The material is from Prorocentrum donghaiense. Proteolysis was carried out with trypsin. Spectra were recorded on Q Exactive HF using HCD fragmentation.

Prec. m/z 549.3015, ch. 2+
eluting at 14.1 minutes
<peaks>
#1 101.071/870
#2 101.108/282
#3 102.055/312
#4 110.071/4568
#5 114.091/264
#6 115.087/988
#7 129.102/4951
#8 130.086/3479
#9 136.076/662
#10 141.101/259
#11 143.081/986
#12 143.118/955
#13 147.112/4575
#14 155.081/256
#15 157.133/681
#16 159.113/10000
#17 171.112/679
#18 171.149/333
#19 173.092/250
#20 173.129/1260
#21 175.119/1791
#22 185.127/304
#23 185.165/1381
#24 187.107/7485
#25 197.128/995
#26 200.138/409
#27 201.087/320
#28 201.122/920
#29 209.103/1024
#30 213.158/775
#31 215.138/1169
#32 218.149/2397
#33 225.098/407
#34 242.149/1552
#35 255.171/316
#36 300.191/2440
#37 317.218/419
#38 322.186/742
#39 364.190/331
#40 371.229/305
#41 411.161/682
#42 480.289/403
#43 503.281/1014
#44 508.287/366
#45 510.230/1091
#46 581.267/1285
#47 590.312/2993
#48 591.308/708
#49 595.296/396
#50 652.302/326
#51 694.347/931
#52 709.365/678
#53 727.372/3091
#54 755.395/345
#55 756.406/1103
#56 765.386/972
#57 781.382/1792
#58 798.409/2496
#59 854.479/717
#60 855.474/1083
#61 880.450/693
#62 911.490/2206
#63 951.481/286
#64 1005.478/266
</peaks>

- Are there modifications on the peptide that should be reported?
  No, nothing to report.

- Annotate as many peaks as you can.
  101.108 = immonium K, 102.055 = immonium E, 110.071 = immonium H, 129.102 = y1-H2O, 130.086 = y1-NH3, 143.118 = int(VA-CO), 147.112 = y1, 157.133 = int(LA-CO), 159.113 = a2, 171.112 = int(VA), 185.127 = int(LA), 185.165 = int(VL-CO), 187.107 = b2, 200.138 = y2-H2O, 201.122 = y2-NH3, 209.103 = int(AH), 213.158 = int(VL), 218.149 = y2, 225.098 = int(HS), 300.191 = b3, 317.218 = y3, 322.186 = int(LAH), 364.190 = y7(2+), 371.229 = b4, 411.161 = int(HSGE), 480.289 = a5, 503.281 = y5, 508.287 = b5, 590.312 = y6, 709.365 = y7-H2O, 727.372 = y7, 781.382 = b8, 798.409 = y8, 880.450 = b9, 911.490 = y9, 951.481 = b10

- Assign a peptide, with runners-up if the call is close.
  SVLAHSGEVAK (confident, 99%)

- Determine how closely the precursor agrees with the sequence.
  From the calculated m/z, 549.3011, an error of +0.7 ppm follows.

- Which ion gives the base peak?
  Identity of m/z 159.113: a2 - the first 2 residues (SV), charge 1+, minus CO.

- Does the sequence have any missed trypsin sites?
  The peptide contains none.

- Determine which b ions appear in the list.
  b2, b3, b4, b5, b8, b9 and b10.